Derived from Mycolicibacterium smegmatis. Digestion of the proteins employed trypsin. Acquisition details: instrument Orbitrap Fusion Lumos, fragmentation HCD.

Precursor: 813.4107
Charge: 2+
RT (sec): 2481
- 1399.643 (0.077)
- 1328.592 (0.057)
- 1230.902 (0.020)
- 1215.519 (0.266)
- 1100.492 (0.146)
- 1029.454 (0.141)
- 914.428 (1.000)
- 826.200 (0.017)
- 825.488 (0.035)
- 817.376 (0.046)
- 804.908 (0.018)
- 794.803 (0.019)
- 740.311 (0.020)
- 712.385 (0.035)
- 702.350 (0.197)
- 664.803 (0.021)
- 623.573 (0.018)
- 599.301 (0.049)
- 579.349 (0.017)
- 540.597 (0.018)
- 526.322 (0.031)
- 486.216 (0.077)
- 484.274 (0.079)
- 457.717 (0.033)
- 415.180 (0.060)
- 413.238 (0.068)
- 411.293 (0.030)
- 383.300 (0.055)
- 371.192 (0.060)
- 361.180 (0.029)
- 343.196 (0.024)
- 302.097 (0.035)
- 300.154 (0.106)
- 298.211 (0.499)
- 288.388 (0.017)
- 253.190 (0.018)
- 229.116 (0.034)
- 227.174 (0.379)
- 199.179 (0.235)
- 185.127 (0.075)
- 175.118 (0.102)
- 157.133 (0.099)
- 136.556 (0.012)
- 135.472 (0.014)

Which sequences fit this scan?
ILAIDADPDGGNLADR, confident

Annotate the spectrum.
157.13: internal LA-CO, 175.12: y1, 185.13: internal LA, 199.18: a2, 227.17: b2, 229.12: internal ID, 298.21: b3, 300.15: internal AID, 302.10: internal DAD, 361.18: y3, 371.19: internal AIDA, 383.30: a4, 411.29: b4, 413.24: internal LAID, 415.18: internal IDAD, 457.72: y9^2, 526.32: b5, 579.35: b6-H2O, 664.80: y13^2, 702.35: y7, 712.39: b7, 817.38: y8, 914.43: y9, 1029.45: y10, 1100.49: y11, 1215.52: y12, 1328.59: y13, 1399.64: y14

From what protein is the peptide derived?
CobQ/CobB/MinD/ParA nucleotide binding domain-containing protein (MSMEG_0067, A0QNJ7), residues 257 to 272.

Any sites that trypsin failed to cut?
No site was missed.

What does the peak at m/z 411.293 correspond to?
m/z 411.293 corresponds to b4, i.e. the first 4 residues (ILAI), charge 1+.

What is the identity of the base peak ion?
mz=914.428; ion=y9; description=the last 9 residues (PDGGNLADR), charge 1+